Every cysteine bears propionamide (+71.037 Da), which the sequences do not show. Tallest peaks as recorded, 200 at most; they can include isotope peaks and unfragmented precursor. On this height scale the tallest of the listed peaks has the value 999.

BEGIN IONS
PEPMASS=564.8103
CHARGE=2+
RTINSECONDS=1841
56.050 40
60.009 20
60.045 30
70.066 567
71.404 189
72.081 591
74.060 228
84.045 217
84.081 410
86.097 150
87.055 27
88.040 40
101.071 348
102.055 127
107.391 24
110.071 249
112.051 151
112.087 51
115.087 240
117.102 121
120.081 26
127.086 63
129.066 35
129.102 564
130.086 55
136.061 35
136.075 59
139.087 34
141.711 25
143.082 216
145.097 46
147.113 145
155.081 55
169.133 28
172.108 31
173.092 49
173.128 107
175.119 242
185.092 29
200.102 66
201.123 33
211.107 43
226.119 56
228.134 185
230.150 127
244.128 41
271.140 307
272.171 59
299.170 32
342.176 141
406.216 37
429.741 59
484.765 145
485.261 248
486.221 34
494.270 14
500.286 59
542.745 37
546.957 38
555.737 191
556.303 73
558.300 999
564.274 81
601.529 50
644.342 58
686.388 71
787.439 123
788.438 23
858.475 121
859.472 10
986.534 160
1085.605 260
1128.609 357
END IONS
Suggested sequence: [+43.0058]-VQATKPQASR (prob. 90%)
Mods: carbamylation on the N-terminus; Precursor error: +1.2 ppm; Bonds covered: 6 of 9; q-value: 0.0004; From protein: pre-rRNA 2'-O-ribose RNA methyltransferase FTSJ3 (FTSJ3, Q8IY81); Position in protein: 178-187; Precursor neutral mass: 1127.606 Da
Labelled peaks:
ion	m/z
immonium S	60.045
immonium P	70.066
immonium V	72.081
immonium T	74.060
immonium Q-17	84.045
immonium K-17	84.081
immonium Q	101.071
immonium R-17	112.087
a1	115.087
b1	143.082
AT-28 internal	145.097
AT-18 internal	155.081
QA-28 internal	172.108
AT internal	173.092
y1	175.119
QA internal	200.102
PQ internal	226.119
TK internal	230.150
b2	271.140
b3	342.176
y8(2+)	429.741
y9-18(2+)	484.765
y9-17(2+)	485.261
prec-17(2+)	556.303
y5	558.300
y6	686.388
y7	787.439
y7 iso1	788.438
y8	858.475
y8 iso1	859.472
y9	986.534
prec	1128.609

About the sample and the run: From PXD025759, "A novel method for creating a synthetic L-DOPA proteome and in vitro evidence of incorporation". The analysed material came from Homo sapiens. The sample: strain: SH-SY5Y; material: cell lysate tryptic digest (pooled, untreated cells); treatment: none (unconverted control digest); dose: none. Proteolysis: trypsin. MS used: Q Exactive.